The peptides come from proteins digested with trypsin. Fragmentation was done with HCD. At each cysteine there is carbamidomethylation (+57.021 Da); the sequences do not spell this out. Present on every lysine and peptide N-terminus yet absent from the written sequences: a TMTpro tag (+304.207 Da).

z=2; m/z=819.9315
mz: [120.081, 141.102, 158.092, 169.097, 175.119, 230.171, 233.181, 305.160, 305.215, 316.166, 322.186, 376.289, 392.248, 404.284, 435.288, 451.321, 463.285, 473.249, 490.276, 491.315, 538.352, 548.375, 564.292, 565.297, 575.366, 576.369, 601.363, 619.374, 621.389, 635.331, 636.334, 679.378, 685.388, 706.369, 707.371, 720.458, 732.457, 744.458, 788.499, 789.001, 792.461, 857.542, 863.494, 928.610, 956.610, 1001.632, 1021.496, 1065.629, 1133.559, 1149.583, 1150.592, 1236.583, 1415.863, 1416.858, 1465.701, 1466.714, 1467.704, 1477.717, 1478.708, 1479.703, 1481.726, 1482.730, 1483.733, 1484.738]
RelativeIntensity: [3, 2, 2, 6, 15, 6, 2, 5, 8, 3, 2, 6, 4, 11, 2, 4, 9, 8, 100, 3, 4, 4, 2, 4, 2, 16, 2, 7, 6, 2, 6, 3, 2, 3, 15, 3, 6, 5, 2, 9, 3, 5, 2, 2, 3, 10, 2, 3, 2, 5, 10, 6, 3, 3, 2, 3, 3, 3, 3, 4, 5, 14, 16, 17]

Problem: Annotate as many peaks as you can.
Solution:
| m/z | ion |
|---|---|
| 175.119 | y1 +R |
| 322.186 | y2 +F |
| 490.276 | y4 +PA |
| 404.284 | b1 +V |
| 491.315 | b2 +S |
| 619.374 | b3 +Q |
| 732.457 | b4 +L |
| 863.494 | b5 +M |
| 1149.583 | b8 +NGD |
| 158.092 | y1-NH3 |
| 305.160 | y2-NH3 |
| 473.249 | y4-NH3 |
| 601.363 | b3-H2O |
| 376.289 | a1 |
| 141.102 | internal-PA-CO |
| 169.097 | internal-PA |
| 316.166 | internal-PAF |
| 120.081 | imm(F) |
| 305.215 | cleaved tag |

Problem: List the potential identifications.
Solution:
1. VSQLMNGDPAFR (high, 99%)

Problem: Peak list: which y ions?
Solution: y1, y2 and y4.